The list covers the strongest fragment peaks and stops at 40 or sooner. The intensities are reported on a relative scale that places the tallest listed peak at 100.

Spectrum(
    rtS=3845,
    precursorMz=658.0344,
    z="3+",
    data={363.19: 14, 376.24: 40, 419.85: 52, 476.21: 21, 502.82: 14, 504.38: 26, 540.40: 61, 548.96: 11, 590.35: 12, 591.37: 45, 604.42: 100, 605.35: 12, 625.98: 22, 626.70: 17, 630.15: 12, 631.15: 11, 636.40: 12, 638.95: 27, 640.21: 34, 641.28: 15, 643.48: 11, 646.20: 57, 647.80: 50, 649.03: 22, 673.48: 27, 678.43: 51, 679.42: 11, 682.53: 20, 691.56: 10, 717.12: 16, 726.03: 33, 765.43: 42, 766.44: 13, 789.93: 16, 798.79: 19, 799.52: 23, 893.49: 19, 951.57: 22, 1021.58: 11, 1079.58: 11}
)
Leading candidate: [+229.1629]-EHTQLLQQSSSQK[+229.1629]
Chance of being right: 0.99
Runners-up: nothing close
Monoisotopic mass: 1971.0791 Da | Error: +1.2 ppm | Matched intensity: 67% | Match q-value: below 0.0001 | From protein: E3 ubiquitin-protein ligase LRSAM1 (LRSAM1, Q6UWE0) | Position in protein: 280-292 | Organism: Homo sapiens
Fragment matches: 363.19 b4++; 376.24 y1+; 419.85 b5++; 476.21 b6++; 504.38 y2+; 540.40 b7++; 591.37 y3+; 604.42 b8++; 638.95 b9-H2O++; 647.80 b9++; 678.43 y4+; 679.42 y4+ M+1; 682.53 b10-H2O++; 691.56 b10++; 726.03 b11-H2O++; 765.43 y5+; 766.44 y5+ M+1; 789.93 b12-H2O++; 893.49 y6+; 951.57 b6+; 1021.58 y7+; 1079.58 b7+

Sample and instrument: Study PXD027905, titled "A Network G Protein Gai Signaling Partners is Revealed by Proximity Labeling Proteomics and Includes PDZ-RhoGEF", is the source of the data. Organism of origin: Homo sapiens. Cleaved with trypsin. Tandem mass spectra were obtained on Orbitrap Fusion by means of CID fragmentation. The fragment scans are low resolution (about ±0.5 m/z).